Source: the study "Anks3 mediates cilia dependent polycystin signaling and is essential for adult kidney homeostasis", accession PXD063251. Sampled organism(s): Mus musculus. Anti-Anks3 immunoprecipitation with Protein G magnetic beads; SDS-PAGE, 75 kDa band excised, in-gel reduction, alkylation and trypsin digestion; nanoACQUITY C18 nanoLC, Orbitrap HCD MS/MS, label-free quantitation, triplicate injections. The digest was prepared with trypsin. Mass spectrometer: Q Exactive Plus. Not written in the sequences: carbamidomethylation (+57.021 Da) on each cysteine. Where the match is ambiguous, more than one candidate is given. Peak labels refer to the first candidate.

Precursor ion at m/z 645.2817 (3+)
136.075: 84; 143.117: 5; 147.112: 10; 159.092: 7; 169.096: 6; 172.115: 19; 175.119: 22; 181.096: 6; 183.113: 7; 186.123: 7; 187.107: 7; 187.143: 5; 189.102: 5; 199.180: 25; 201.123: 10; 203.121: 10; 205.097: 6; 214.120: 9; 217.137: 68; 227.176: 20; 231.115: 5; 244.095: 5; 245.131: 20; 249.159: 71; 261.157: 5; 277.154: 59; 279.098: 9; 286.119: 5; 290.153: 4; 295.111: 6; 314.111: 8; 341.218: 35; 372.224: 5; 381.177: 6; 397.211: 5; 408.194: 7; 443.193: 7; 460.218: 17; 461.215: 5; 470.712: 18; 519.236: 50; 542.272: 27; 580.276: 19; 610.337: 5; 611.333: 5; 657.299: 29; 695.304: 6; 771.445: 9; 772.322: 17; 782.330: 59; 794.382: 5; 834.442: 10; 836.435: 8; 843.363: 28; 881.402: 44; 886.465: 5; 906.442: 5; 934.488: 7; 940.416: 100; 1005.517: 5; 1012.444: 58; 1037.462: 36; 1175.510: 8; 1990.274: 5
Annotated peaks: 175.119 (y1) | 542.272 (y4) | 657.299 (y5) | 772.322 (y6) | 843.363 (y7) | 940.416 (y8) | 470.712 (y8 2+) | 1037.462 (y9) | 519.236 (y9 2+) | 245.131 (b2) | 408.194 (b3) | 217.137 (a2) | 169.096 (int(PA)) | 205.097 (int(FG)) | 249.159 (int(LY-CO)) | 277.154 (int(LY)) | 279.098 (int(YD)) | 381.177 (int(PPAD)) | 136.075 (immonium Y)
Ranked matches:
#1 MLYDMENPPADDYFGR	90%
Elemental formula: C85H120N20O28S2
Theoretical neutral mass: 1932.8022 Da
Intensity explained: 56%
Cleavages seen: 9 of 15
Protein match: Lipoma-preferred partner homolog (Lpp, Q8BFW7)
Protein's organism: Mus musculus